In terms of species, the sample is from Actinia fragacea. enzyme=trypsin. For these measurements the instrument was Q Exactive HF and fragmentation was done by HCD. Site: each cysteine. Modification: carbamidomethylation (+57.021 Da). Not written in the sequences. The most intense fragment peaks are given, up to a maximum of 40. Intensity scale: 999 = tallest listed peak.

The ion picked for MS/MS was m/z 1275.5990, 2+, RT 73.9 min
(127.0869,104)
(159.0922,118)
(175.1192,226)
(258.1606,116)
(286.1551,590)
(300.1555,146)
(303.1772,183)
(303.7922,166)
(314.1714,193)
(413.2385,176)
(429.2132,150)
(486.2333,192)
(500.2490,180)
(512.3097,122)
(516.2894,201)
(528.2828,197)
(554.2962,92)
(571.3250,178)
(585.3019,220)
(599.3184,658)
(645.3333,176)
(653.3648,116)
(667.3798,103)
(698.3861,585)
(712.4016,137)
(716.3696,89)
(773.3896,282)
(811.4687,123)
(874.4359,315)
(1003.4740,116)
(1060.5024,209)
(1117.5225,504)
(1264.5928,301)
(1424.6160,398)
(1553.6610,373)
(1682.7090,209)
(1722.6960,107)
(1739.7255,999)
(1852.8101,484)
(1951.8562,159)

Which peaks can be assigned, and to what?
175.12 [y1 +R], 303.18 [y2 +Q], 516.29 [y4 +NV], 645.33 [y5 +E], 716.37 [y6 +A], 773.39 [y7 +G], 874.44 [y8 +T], 1003.47 [y9 +E], 1060.50 [y10 +G], 1117.52 [y11 +G], 1264.59 [y12 +F], 1424.62 [y13 +C], 1553.66 [y14 +E], 1682.71 [y15 +E], 1739.73 [y16 +G], 1852.81 [y17 +L], 286.16 [b2 +VW], 528.28 [b4 +IE], 599.32 [b5 +A], 698.39 [b6 +V], 811.47 [b7 +L], 1722.70 [y16-17], 258.16 [a2], 571.33 [a5], 300.16 [internal EAV], 314.17 [internal IEA], 413.24 [internal IEAV], 429.21 [internal WIE], 500.25 [internal WIEA], 159.09 [W immonium]

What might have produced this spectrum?
  VWIEAVLGEECFGGETGAENVQR (confidence 99%)

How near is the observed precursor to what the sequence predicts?
Calculated m/z: 1275.6001; error: -0.9 ppm.

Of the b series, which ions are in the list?
b2, b4, b5, b6 and b7.